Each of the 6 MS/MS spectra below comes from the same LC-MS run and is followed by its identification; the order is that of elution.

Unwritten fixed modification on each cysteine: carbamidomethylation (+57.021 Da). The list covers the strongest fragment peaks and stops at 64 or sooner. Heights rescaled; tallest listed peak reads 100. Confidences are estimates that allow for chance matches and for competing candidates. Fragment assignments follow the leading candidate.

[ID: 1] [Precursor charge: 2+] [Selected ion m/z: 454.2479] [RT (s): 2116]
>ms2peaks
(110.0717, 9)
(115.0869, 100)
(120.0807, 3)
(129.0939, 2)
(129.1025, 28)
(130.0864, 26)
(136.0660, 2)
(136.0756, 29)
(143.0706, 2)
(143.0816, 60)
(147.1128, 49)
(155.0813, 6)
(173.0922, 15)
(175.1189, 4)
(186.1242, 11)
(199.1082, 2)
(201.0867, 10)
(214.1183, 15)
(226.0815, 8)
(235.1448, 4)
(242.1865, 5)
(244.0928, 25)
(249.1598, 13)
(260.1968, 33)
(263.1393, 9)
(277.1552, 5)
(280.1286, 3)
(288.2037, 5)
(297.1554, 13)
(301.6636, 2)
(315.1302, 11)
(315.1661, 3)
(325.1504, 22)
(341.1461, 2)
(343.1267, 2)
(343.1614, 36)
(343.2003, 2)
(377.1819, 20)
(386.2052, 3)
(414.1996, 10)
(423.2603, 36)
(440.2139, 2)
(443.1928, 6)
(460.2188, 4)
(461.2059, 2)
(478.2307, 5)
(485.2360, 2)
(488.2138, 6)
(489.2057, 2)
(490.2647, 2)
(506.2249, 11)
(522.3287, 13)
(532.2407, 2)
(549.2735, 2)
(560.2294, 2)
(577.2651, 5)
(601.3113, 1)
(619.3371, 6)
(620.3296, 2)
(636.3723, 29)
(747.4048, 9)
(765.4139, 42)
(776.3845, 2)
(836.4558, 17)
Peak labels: 147.1128: y1 +K, 260.1968: y2 +I, 423.2603: y3 +Y, 522.3287: y4 +V, 636.3723: y5 +N, 765.4139: y6 +E, 836.4558: y7 +A, 143.0816: b2 +AA, 485.2360: b5 +ENV, 129.1025: y1-18, 130.0864: y1-17, 242.1865: y2-18, 747.4048: y6-18, 115.0869: a2, 173.0922: int. AE-28, 186.1242: int. NV-28, 201.0867: int. AE, 214.1183: int. NV, 226.0815: int. EN-18, 235.1448: int. VY-28, 244.0928: int. EN, 249.1598: int. YI-28, 263.1393: int. VY, 277.1552: int. YI, 315.1302: int. AEN, 325.1504: int. ENV-18, 343.1614: int. ENV, 377.1819: int. NVY, 414.1996: int. AENV, 490.2647: int. NVYI, 506.2249: int. ENVY, 136.0756: Imm-Y
Leading candidate: AAENVYIK
P(correct): 99%
Mods: none | Formula: C41H66N10O13 | Protein's organism: Solanum lycopersicum

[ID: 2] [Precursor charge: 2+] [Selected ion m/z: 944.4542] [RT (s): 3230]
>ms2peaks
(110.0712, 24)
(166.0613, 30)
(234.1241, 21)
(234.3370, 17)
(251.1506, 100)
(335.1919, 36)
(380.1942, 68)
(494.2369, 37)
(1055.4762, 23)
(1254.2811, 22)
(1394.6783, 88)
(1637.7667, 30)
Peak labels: 335.1919: y3 +TSK, 1055.4762: y9, 1394.6783: y12 +PEL, 1637.7667: y14 +EN, 251.1506: b2 +IH, 380.1942: b3 +E, 494.2369: b4 +N, 110.0712: Imm-H
Leading candidate: IHENPELGYEELETSK
P(correct): 90%
Mods: none | Formula: C82H126N20O31 | Protein's organism: Solanum lycopersicum

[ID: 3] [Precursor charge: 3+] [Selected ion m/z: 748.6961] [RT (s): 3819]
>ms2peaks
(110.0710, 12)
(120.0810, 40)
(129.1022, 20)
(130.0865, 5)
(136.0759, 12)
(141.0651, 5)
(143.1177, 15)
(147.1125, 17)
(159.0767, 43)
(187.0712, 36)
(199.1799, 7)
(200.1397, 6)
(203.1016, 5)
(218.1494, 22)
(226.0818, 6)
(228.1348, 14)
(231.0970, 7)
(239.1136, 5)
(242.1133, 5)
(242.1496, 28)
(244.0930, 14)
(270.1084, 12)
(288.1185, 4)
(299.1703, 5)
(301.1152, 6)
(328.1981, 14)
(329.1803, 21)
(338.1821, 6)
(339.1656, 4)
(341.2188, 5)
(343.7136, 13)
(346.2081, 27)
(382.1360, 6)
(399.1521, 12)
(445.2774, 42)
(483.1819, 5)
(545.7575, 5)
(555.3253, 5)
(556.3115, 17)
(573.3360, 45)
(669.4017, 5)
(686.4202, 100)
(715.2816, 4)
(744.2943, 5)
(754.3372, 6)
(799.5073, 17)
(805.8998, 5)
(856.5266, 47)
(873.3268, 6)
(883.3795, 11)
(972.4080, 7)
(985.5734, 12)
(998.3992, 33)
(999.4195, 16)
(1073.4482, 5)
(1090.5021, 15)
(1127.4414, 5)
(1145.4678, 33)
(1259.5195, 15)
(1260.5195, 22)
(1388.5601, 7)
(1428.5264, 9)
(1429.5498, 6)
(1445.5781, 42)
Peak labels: 147.1125: y1 +K, 218.1494: y2 +A, 346.2081: y3 +Q, 445.2774: y4 +V, 573.3360: y5 +Q, 686.4202: y6 +I, 343.7136: y6(2+), 799.5073: y7 +I, 856.5266: y8 +G, 985.5734: y9 +E, 187.0712: b2 +DA, 288.1185: b3 +T, 754.3372: b7, 883.3795: b8 +E, 998.3992: b9 +D, 1145.4678: b10 +F, 1259.5195: b11 +N, 1388.5601: b12 +E, 1445.5781: b13 +G, 129.1022: y1-18, 130.0865: y1-17, 200.1397: y2-18, 328.1981: y3-18, 329.1803: y3-17, 556.3115: y5-17, 805.8998: y14-17(2+), 270.1084: b3-18, 399.1521: b4-18, 159.0767: a2, 203.1016: int. TE-28, 226.0818: int. NE-18, 228.1348: int. QV, 231.0970: int. TE, 239.1136: int. TH, 242.1496: int. IQ, 244.0930: int. NE, 299.1703: int. VQA, 301.1152: int. NEG, 338.1821: int. VTH, 341.2188: int. IQV, 382.1360: int. HED, 483.1819: int. THED, 110.0710: Imm-H, 120.0810: Imm-F, 1260.5195: b11 13C
Leading candidate: DATEVTHEDFNEGIIQVQAK
P(correct): 99%
Mods: none | Formula: C96H150N26O36

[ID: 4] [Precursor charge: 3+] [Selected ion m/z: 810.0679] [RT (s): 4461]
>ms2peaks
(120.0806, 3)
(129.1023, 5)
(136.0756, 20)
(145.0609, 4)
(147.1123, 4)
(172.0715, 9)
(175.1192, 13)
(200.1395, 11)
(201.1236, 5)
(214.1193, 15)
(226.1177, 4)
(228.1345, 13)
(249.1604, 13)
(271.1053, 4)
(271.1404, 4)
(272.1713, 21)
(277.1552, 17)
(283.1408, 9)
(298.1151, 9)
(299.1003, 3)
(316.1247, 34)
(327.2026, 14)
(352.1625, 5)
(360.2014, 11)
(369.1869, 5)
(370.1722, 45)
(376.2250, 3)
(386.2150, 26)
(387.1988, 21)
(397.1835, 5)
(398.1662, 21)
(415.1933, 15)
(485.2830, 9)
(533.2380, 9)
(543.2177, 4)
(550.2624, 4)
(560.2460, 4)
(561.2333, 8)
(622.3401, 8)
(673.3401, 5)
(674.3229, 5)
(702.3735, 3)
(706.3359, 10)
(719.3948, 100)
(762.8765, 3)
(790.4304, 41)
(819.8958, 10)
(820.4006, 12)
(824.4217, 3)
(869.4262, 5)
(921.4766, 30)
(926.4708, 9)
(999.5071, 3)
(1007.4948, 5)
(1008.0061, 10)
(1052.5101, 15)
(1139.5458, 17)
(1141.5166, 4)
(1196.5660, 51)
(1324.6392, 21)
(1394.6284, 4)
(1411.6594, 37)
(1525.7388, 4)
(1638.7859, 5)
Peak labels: 175.1192: y1 +R, 272.1713: y2 +P, 386.2150: y3 +N, 485.2830: y4 +V, 622.3401: y5 +H, 719.3948: y6 +P, 360.2014: y6(2+), 790.4304: y7 +A, 921.4766: y8 +M, 1052.5101: y9 +M, 1139.5458: y10 +S, 1196.5660: y11 +G, 1324.6392: y12 +Q, 1411.6594: y13 +S, 706.3359: y13(2+), 762.8765: y14(2+) +L, 819.8958: y15(2+) +N, 869.4262: y16(2+) +V, 1007.4948: y18(2+) +YL, 145.0609: b2 +SG, 316.1247: b4 +NG, 415.1933: b5 +V, 369.1869: y3-17, 702.3735: y6-17, 1394.6284: y13-17, 298.1151: b4-18, 299.1003: b4-17, 397.1835: b5-18, 398.1662: b5-17, 560.2460: b6-18, 561.2333: b6-17, 387.1988: a5, 172.0715: int. GN, 200.1395: int. NL-28, 201.1236: int. LS, 214.1193: int. VN, 228.1345: int. NL, 249.1604: int. YL-28, 271.1404: int. NGV, 277.1552: int. YL, 327.2026: int. LVN, 376.2250: int. VYL, 136.0756: Imm-Y, 820.4006: y15(2+) 13C
Leading candidate: SGNGVYLVNLSQGSMMAPHVNPR
P(correct): 99%
Mods: none | Formula: C103H166N32O32S2

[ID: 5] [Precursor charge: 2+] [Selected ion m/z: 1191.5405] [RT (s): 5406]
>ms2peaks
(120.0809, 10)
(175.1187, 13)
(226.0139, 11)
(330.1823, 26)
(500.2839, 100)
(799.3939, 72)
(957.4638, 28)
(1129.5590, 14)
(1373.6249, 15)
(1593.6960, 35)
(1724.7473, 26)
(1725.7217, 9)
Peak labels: 175.1187: y1 +R, 500.2839: y4 +PVE, 799.3939: y7 +PSD, 957.4638: y9 +SA, 1129.5590: y11 +TA, 1373.6249: y13 +ED, 1593.6960: y15 +GY, 1724.7473: y16 +M, 330.1823: b3-18, 120.0809: Imm-F
Leading candidate: FSLYFMGYEDTASAPSDPVER
P(correct): 90%
Mods: none | Formula: C107H152N24O36S | Protein's organism: Solanum lycopersicum

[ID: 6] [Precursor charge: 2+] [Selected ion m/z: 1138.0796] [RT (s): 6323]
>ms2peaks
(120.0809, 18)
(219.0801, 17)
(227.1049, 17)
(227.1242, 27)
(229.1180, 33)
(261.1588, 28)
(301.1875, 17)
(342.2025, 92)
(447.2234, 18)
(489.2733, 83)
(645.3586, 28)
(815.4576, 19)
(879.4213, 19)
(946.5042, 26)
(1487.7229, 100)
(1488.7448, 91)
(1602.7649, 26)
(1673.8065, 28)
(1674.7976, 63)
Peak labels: 301.1875: y3 +GPK, 645.3586: y7, 815.4576: y9 +GI, 946.5042: y10 +M, 1487.7229: y15, 1602.7649: y16 +D, 1673.8065: y17 +A, 229.1180: b2 +DI, 342.2025: b3 +I, 489.2733: b4 +F, 227.1049: int. PE, 261.1588: int. IF, 447.2234: int. FIAD, 120.0809: Imm-F
Leading candidate: DIIFIADPEDSIMGIGSSIGPK
P(correct): 90%
Mods: none | Formula: C101H163N23O34S | Protein's organism: Solanum lycopersicum

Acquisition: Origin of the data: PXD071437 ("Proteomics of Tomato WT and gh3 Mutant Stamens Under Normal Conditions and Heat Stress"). Taxonomy: Solanum lycopersicum. Sample details: strain: Micro-Tom; material: stamens from 10 mm floral buds. Proteolysis was carried out with trypsin. The instrument in this experiment was Q Exactive.